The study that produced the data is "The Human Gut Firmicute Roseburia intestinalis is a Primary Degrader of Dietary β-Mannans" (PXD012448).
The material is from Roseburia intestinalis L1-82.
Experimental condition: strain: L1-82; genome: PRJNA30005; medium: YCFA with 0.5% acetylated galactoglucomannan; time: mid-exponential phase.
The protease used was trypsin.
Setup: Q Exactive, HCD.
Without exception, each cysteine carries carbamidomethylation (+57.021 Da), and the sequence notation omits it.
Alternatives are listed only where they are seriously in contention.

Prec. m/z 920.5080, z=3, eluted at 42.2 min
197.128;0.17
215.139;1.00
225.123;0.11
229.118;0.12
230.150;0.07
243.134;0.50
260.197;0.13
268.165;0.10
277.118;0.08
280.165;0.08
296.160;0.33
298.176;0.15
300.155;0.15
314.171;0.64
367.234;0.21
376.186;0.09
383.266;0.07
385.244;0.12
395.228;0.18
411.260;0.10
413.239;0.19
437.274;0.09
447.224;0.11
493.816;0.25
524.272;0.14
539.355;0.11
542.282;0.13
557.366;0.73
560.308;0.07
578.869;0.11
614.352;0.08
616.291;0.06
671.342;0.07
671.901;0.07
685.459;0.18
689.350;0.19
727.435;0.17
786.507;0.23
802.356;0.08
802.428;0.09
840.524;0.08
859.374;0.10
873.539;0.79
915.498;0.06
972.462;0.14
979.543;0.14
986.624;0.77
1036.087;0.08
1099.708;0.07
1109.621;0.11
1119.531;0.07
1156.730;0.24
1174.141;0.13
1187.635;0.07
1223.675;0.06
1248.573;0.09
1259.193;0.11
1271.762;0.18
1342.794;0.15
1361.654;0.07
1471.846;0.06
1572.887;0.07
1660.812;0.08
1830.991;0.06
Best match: EIAVEFIKEQTEADGIISTKPSLIK (very strong, 99%)
Modifications: none | Theoretical neutral mass: 2758.5004 Da | Intensity explained: 86% | Bonds covered: 19 of 24 | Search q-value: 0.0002 | From protein: Glycerol uptake operon antiterminator regulatory protein (glpP, C7GAT0) | Protein positions: 74-98 | Species: Roseburia intestinalis | Neutral mass: 2758.502 Da | Order not shown by the fragments: E1-I2, E9-Q10, P21-L23, I24-K25
Marked peaks:
197.128;0.17 [?]
215.139;1.00 [a2]
225.123;0.11 [b2-H2O]
229.118;0.12 [int VE]
230.150;0.07 [int TK]
243.134;0.50 [b2]
260.197;0.13 [y2]
268.165;0.10 [?]
277.118;0.08 [int EF]
280.165;0.08 [int PSL-H2O]
296.160;0.33 [b3-H2O]
298.176;0.15 [int PSL]
300.155;0.15 [int AVE]
314.171;0.64 [b3]
367.234;0.21 [?]
376.186;0.09 [int VEF]
383.266;0.07 [?]
385.244;0.12 [y7-NH3^2]
395.228;0.18 [b4-H2O]
411.260;0.10 [int PSLI]
413.239;0.19 [b4]
437.274;0.09 [y8^2]
447.224;0.11 [int AVEF]
493.816;0.25 [y9^2]
524.272;0.14 [b5-H2O]
539.355;0.11 [y5-H2O]
542.282;0.13 [b5]
557.366;0.73 [y5]
560.308;0.07 [?]
578.869;0.11 [y11^2]
614.352;0.08 [?]
616.291;0.06 [?]
671.342;0.07 [b6-H2O]
671.901;0.07 [y13^2]
685.459;0.18 [y6]
689.350;0.19 [b6]
727.435;0.17 [?]
786.507;0.23 [y7]
802.356;0.08 [?]
802.428;0.09 [b7]
840.524;0.08 [?]
859.374;0.10 [?]
873.539;0.79 [y8]
915.498;0.06 [y17^2]
972.462;0.14 [?]
979.543;0.14 [y18^2]
986.624;0.77 [y9]
1036.087;0.08 [y19^2]
1099.708;0.07 [y10]
1109.621;0.11 [y20^2]
1119.531;0.07 [?]
1156.730;0.24 [y11]
1174.141;0.13 [y21^2]
1187.635;0.07 [b10]
1223.675;0.06 [y22^2]
1248.573;0.09 [?]
1259.193;0.11 [y23^2]
1271.762;0.18 [y12]
1342.794;0.15 [y13]
1361.654;0.07 [?]
1471.846;0.06 [y14]
1572.887;0.07 [y15]
1660.812;0.08 [b15]
1830.991;0.06 [?]